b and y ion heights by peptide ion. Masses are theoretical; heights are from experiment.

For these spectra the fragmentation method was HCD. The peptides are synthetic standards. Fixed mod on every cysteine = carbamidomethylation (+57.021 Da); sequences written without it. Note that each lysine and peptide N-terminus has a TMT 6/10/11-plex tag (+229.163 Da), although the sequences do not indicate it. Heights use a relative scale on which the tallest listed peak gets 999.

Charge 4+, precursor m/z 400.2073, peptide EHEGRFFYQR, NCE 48
175.119	639	y1
248.639	130	b2 2+
280.150	40	b5 3+
303.178	220	y2
313.161	80	b3 2+
341.672	50	b4 2+
359.213	999	b1
419.722	110	b5 2+
466.241	220	y3
487.254	40	y7 2+
496.272	220	b2
551.775	20	y8 2+
613.309	130	y4
620.305	10	y9 2+
625.314	40	b3
682.336	30	b4
760.378	80	y5

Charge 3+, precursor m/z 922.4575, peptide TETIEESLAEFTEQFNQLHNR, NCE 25
175.119	190	y1
289.162	579	y2
426.221	999	y3
464.741	120	y7 2+
528.770	300	y8 2+
539.305	430	y4
593.292	150	y9 2+
643.815	270	y10 2+
674.392	360	b4
717.350	450	y11 2+
781.406	490	y6
781.871	400	y12 2+
803.435	280	b5
817.390	140	y13 2+
928.475	579	y7
932.477	370	b6
1019.509	559	b7
1056.533	460	y8
1132.594	370	b8
1185.576	619	y9
1203.631	490	b9
1239.105	410	b19 2+
1286.624	549	y10
1296.127	290	b20 2+
1332.673	609	b10
1433.692	370	y11
1479.742	280	b11
1562.735	300	y12

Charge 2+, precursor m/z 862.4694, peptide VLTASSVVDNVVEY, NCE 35
182.081	170	y1
311.124	50	y2
329.239	270	b1
442.323	290	b2
543.370	260	b3
614.407	370	b4
701.440	330	b5
788.472	999	b6
887.540	989	b7
986.608	330	b8
1101.635	410	b9
1215.678	210	b10
1314.747	50	b11

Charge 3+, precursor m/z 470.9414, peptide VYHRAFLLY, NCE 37
182.081	400	y1
295.165	40	y2
315.184	10	b3 2+
329.239	70	b1
393.235	220	b4 2+
428.753	250	b5 2+
492.302	60	b2
502.287	999	b6 2+
558.829	619	b7 2+
615.371	70	b8 2+
629.361	60	b3
1003.568	50	b6
1116.652	40	b7

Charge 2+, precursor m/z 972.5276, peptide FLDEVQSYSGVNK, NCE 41
376.276	300	y1
377.239	599	b1
490.323	559	b2
589.387	80	y3
605.350	999	b3
646.409	180	y4
733.441	200	y5
734.392	719	b4
833.461	260	b5
896.504	90	y6
961.519	180	b6
983.536	130	y7
1048.551	90	b7
1111.594	70	y8
1210.663	30	y9
1211.615	30	b8
1298.647	30	b9
1339.706	20	y10
1355.668	30	b10
1454.736	20	y11
1567.817	10	y12

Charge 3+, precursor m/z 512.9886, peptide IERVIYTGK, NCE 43
314.703	719	b3 2+
343.254	390	b1
364.237	90	b4 2+
376.276	330	y1
420.779	100	b5 2+
433.297	839	y2
472.297	380	b2
502.311	70	b6 2+
533.335	160	y7 2+
534.345	999	y3
552.834	50	b7 2+
581.345	50	b8 2+
597.856	60	y8 2+
628.398	60	b3
697.408	689	y4
810.492	180	y5
840.550	50	b5
909.561	130	y6

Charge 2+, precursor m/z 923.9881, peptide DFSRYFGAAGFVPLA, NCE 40
203.139	360	y2
300.192	619	y3
345.197	240	b1
399.260	30	y4
492.266	80	b2
551.780	60	b7 2+
579.298	100	b3
587.298	140	b8 2+
622.817	220	b9 2+
651.327	999	b10 2+
724.862	340	b11 2+
735.399	80	b4
1102.552	30	b7
1173.589	40	b8
1244.626	40	b9
1301.648	220	b10
1448.716	110	b11
1502.779	50	y14

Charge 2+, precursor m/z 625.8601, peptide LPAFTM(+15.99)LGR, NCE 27
175.119	60	y1
343.254	999	b1
345.224	10	y3
454.737	40	y8 2+
511.344	10	b3
658.413	20	b4
759.460	20	b5
906.496	20	b6
908.466	430	y8
1076.601	10	b8

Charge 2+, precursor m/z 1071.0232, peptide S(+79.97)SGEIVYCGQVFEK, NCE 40
376.276	999	y1
484.201	30	b2
505.318	480	y2
541.222	60	b3
652.387	649	y3
670.265	270	b4
751.455	270	y4
783.349	150	b5
879.514	40	y5
882.417	100	b6
936.535	220	y6
1045.480	30	b7
1096.566	180	y7
1259.629	200	y8
1358.698	70	y9
1471.782	30	y10

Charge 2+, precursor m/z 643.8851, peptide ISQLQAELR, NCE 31
175.119	420	y1
288.203	999	y2
343.254	370	b1
417.246	20	y3
430.286	80	b2
488.283	70	y4
558.345	210	b3
616.341	70	y5
671.429	220	b4
729.425	100	y6
799.488	270	b5
857.484	90	y7
870.525	220	b6
944.516	699	y8
999.567	859	b7
1112.651	190	b8

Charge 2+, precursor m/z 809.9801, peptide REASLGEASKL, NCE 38
386.271	589	b1
489.360	220	y2
515.314	280	b2
576.392	330	y3
647.429	639	y4
673.383	200	b4
744.433	999	b10 2+
776.472	90	y5
786.467	240	b5
833.493	370	y6
843.489	130	b6
946.577	220	y7
972.531	480	b7
1033.609	200	y8
1043.568	110	b8
1104.646	190	y9
1130.600	120	b9
1233.689	330	y10

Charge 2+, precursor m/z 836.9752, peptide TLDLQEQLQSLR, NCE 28
175.119	290	y1
288.203	50	y2
331.218	260	b1
375.235	90	y3
444.302	170	b2
503.294	50	y4
559.329	999	b3
616.378	50	y5
672.413	190	b4
744.436	180	y6
800.472	310	b5
873.479	90	y7
929.514	220	b6
1001.537	100	y8
1057.573	120	b7
1114.621	380	y9
1170.657	110	b8
1229.648	80	y10
1298.715	80	b9
1342.733	70	y11

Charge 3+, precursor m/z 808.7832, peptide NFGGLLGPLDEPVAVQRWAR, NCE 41
175.119	529	y1
246.156	90	y2
344.213	490	b1
358.701	20	y5 2+
408.235	30	y6 2+
432.235	170	y3
443.754	80	y7 2+
491.282	180	b2
493.287	40	y8 2+
541.815	629	y9 2+
548.303	170	b3
605.324	849	b4
606.336	789	y10 2+
663.849	30	y11 2+
716.395	40	y5
718.409	999	b5
768.918	50	y13 2+
797.428	70	y14 2+
815.464	40	y6
831.493	370	b6
853.970	40	y15 2+
886.501	50	y7
888.514	470	b7
910.513	20	y16 2+
967.534	30	y18 2+
985.567	30	y8
1041.068	20	y19 2+
1082.622	80	y9
1125.615	20	b19 2+
1211.664	50	y10
1213.678	100	b10
1342.720	20	b11